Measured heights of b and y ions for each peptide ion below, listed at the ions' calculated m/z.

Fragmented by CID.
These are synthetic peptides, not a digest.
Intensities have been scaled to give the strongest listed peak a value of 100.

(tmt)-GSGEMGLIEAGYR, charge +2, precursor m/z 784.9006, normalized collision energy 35
287.192, 6 b1
338.182, 1 y2
374.224, 8 b2
395.204, 5 y3
431.245, 15 b3
466.241, 91 y4
560.288, 46 b4
595.283, 14 y5
691.328, 20 b5
708.367, 14 y6
748.350, 25 b6
821.452, 6 y7
861.434, 58 b7
878.473, 20 y8
974.518, 44 b8
1009.514, 42 y9
1103.560, 100 b9
1138.556, 6 y10
1174.598, 21 b10
1195.578, 14 y11
1231.619, 16 b11
1282.610, 12 y12
1394.682, 21 b12

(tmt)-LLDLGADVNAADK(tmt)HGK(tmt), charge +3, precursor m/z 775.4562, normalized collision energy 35
343.254, 4 b1
376.276, 13 y1
433.297, 7 y2
456.338, 3 b2
464.311, 20 y4^2+
521.824, 1 y5^2+
557.343, 5 y6^2+
570.356, 7 y3
571.365, 16 b3
592.861, 3 y7^2+
649.883, 3 y8^2+
684.449, 6 b4
699.417, 19 y9^2+
741.471, 6 b5
756.930, 100 y10^2+
792.449, 2 y11^2+
812.508, 4 b6
820.960, 8 y12^2+
878.006, 27 b13^2+
927.535, 12 b7
935.015, 4 y14^2+
946.536, 8 b14^2+
975.046, 5 b15^2+
991.557, 8 y15^2+
1026.603, 3 b8
1042.641, 2 y5
1113.678, 1 y6
1184.715, 1 y7
1211.683, 1 b10
1397.827, 5 y9

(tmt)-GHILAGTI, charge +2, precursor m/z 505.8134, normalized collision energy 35
233.150, 11 y2
290.171, 5 y3
325.713, 47 b4^2+
361.208, 89 y4
389.742, 68 b6^2+
424.251, 24 b2
440.266, 100 b7^2+
474.292, 16 y5
537.335, 37 b3
587.376, 3 y6
650.419, 74 b4
721.456, 39 b5
778.477, 18 b6

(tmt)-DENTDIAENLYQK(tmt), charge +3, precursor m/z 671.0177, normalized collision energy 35
334.202, 6 y3^2+
345.197, 4 b1
376.276, 73 y1
390.744, 4 y4^2+
447.766, 6 y5^2+
474.240, 4 b2
504.334, 100 y2
512.287, 6 y6^2+
547.806, 4 y7^2+
588.283, 7 b3
604.348, 6 y8^2+
689.330, 7 b4
712.385, 3 y10^2+
769.407, 3 y11^2+
780.482, 10 y4
804.357, 37 b5
833.928, 1 y12^2+
894.525, 6 y5
917.441, 54 b6
988.478, 26 b7
1094.604, 3 y7
1117.521, 13 b8
1231.564, 7 b9
1344.648, 3 b10

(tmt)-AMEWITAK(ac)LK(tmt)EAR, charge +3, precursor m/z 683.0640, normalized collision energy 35
246.156, 20 y2
301.207, 8 b1
375.199, 3 y3
423.274, 3 y5^2+
432.248, 7 b2
508.327, 5 y6^2+
543.845, 7 y7^2+
561.290, 29 b3
594.369, 14 y8^2+
601.826, 3 b8^2+
650.911, 9 y9^2+
658.368, 2 b9^2+
732.457, 9 y4
743.951, 30 y10^2+
747.370, 25 b4
808.472, 5 y11^2+
836.997, 26 b10^2+
845.541, 10 y5
860.454, 15 b5
873.992, 26 y12^2+
901.518, 100 b11^2+
937.036, 48 b12^2+
961.501, 6 b6
1015.646, 8 y6
1032.539, 6 b7
1086.683, 5 y7
1187.731, 8 y8
1202.644, 3 b8
1300.815, 2 y9
1315.728, 2 b9

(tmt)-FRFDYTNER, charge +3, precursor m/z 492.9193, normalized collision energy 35
175.119, 5 y1
267.173, 5 b2^2+
304.162, 1 y2
377.239, 2 b1
398.221, 100 b4^2+
418.204, 5 y3
472.709, 2 y7^2+
479.753, 4 b5^2+
519.252, 9 y4
530.277, 3 b6^2+
587.298, 7 b7^2+
651.819, 37 b8^2+
682.315, 35 y5
797.342, 2 y6
944.411, 1 y7

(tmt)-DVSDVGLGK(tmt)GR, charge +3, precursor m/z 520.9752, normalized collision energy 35
345.197, 2 b1
408.766, 1 y6^2+
458.301, 100 y7^2+
608.864, 4 y10^2+
646.420, 37 y4
665.393, 1 b9^2+
693.903, 2 b10^2+
802.414, 2 b6